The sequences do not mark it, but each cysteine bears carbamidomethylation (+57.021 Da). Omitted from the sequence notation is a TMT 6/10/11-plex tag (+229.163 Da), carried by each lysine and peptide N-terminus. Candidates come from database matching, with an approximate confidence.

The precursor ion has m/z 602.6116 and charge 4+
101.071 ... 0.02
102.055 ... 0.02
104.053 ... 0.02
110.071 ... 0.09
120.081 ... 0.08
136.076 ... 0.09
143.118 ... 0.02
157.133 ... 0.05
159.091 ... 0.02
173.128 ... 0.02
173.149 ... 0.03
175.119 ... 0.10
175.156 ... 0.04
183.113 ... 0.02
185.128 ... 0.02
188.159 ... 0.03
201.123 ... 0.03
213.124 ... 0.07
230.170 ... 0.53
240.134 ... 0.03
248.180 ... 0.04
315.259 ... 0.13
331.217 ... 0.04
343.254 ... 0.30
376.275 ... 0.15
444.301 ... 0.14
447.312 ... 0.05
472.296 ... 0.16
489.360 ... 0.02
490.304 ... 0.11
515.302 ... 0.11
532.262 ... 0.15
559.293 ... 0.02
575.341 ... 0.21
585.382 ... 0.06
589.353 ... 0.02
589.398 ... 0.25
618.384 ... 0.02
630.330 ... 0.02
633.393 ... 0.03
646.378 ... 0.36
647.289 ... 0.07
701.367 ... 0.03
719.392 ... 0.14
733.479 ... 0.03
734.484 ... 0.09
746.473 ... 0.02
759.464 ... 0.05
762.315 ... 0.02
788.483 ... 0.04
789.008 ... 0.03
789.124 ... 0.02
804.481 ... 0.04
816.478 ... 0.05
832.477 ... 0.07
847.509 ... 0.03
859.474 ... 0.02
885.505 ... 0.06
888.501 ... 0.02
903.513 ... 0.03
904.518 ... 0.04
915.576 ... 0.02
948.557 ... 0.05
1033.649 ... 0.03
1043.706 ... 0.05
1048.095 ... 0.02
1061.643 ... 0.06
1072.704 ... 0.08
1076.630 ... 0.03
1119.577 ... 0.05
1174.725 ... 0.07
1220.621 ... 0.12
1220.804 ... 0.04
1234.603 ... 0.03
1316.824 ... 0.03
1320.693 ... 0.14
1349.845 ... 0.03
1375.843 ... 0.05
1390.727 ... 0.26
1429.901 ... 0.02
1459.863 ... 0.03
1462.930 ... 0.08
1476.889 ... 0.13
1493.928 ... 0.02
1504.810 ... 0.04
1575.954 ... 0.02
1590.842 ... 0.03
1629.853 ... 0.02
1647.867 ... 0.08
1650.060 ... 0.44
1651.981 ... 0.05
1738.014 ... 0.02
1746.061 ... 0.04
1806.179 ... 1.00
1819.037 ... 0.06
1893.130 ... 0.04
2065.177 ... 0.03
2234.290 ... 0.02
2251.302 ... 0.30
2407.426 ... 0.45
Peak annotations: 230.170 is cleaved tag, 2407.426 is precursor, 343.254 is b1, 589.398 is y3, 719.392 is b5, 1476.889 is y9, 315.259 is a1, 515.302 is b3, 175.119 is y1, 120.081 is Imm-F, 832.477 is b6, 1819.037 is b13, 1375.843 is y8, 788.483 is y10^2, 1893.130 is y13, 1746.061 is y12, 804.481 is a6, 1459.863 is y9-17, 2065.177 is y15, 1575.954 is y10
Best match: IGDFGLVTSLKNDGKR (confidence 0.99)
PTMs: only the fixed ones; Calculated monoisotopic mass: 2406.4203 Da; Explained intensity: 30%; Protein match: Interferon-induced, double-stranded RNA-activated protein kinase (EIF2AK2, P19525); Residues: 430-445; Neutral mass: 2406.417 Da; Order not fixed by the main ion series: G2-D3, S9-D13, G14-K15

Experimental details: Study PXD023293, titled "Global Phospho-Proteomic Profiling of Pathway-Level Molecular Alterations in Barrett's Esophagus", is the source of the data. Sampled organism(s): Homo sapiens. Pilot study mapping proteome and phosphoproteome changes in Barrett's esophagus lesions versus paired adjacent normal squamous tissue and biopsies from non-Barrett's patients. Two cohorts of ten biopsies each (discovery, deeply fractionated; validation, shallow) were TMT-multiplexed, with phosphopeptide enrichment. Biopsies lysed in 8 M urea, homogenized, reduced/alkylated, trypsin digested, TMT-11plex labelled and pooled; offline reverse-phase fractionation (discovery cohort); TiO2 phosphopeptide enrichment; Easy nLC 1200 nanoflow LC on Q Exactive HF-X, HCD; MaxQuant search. Experimental condition: material: esophageal biopsy; multiplexed: Barrett's esophagus, paired adjacent normal and non-Barrett's control biopsies. The digesting enzyme was trypsin. Mass spectrometer used: Q Exactive HF-X. Fragment peaks have been charge-reduced to 1+ wherever their charge could be determined.